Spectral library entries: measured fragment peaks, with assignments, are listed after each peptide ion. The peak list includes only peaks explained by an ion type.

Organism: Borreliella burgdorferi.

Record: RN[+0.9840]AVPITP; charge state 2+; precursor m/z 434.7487
    116.071/100 (y1)
    442.242/42 (b4)
    272.136/40 (b2)
    86.097/33 (imm. L/I)
    652.379/32 (b6)
    624.384/31 (a6)
    217.119/25 (y2)
    753.427/21 (b7)
    74.060/18 (imm. T)
    725.432/18 (a7)
    735.417/11 (b7-H2O)
    270.151/9 (b5^2)
    414.247/6 (a4)
    312.192/5 (y3-H2O)
    199.108/4 (y2-H2O)
    343.173/4 (b3)
    539.295/3 (b5)
    409.245/3 (y4-H2O)
    425.743/3 (prec-H2O^2)
Estimated probability: 0.99